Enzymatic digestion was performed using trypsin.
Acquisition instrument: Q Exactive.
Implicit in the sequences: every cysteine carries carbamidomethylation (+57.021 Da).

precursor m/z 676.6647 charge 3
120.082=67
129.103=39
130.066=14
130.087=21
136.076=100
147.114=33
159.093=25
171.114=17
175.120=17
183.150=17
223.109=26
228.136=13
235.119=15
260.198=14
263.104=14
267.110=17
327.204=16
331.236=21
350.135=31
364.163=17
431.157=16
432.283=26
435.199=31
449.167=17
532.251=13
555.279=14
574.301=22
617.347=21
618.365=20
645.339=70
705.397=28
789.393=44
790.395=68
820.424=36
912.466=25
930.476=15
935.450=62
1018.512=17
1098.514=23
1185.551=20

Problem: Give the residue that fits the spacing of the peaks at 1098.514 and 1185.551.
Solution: A residue mass of 87.032, that of serine (S), matches the observed gap of 87.037.

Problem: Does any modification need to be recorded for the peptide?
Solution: No, none.

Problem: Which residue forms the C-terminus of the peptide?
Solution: Lysine, i.e. K.

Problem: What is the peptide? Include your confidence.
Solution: APEHPIPTSYDDSWTALK [99%]

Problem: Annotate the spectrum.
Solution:
* 147.114 = y1
* 260.198 = y2
* 331.236 = y3
* 432.283 = y4
* 618.365 = y5
* 705.397 = y6
* 820.424 = y7
* 935.450 = y8
* 1098.514 = y9
* 1185.551 = y10
* 435.199 = b4
* 532.251 = b5
* 645.339 = b6
* 930.476 = b9
* 129.103 = y1-H2O
* 130.087 = y1-NH3
* 912.466 = b9-H2O
* 617.347 = a6
* 235.119 = int(HP)
* 267.110 = int(EH)
* 364.163 = int(PEH)
* 574.301 = int(PEHPI)
* 136.076 = immonium Y
* 159.093 = immonium W

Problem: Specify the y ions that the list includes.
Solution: y1, y2, y3, y4, y5, y6, y7, y8, y9 and y10.

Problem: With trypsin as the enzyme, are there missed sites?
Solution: Zero.

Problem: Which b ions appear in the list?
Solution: b4, b5, b6 and b9.

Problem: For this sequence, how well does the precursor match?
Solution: The theoretical value, m/z 676.6618, yields a relative error of +4.3 ppm.